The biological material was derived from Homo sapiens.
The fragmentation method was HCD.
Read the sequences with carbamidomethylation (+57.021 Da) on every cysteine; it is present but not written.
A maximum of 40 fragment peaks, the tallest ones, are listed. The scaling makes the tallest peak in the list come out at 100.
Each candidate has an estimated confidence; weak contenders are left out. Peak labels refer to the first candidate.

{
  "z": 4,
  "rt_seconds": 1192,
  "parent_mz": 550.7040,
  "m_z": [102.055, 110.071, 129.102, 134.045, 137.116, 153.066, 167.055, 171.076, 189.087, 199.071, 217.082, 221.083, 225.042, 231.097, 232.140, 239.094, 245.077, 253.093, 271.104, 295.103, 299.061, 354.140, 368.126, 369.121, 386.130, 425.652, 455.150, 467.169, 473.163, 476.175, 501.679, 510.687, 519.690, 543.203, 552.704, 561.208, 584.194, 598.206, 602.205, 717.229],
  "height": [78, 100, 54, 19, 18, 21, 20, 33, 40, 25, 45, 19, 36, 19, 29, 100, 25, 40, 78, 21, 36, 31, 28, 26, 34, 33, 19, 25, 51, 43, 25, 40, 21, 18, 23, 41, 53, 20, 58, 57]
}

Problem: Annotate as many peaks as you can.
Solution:
102.06,immonium E
110.07,immonium H
134.05,y(1)
189.09,a(2)
199.07,b(2)-H2O
217.08,b(2)
231.10,int(TE)
245.08,int(ED)
253.09,y(2)-H2O
271.10,y(2)
354.14,b(3)
386.13,y(3)
425.65,b(7)^2+
455.15,y(4)-H2O
467.17,b(8)-H2O^2+
473.16,y(4)
476.18,b(8)^2+
510.69,b(9)-H2O^2+
519.69,b(9)^2+
561.21,b(10)-H2O^2+
584.19,y(5)-H2O
598.21,b(5)
602.21,y(5)
717.23,y(6)

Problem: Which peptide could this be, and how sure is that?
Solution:
1) DTHEDHDTSTENTDESN[Deamidated]HD	almost certain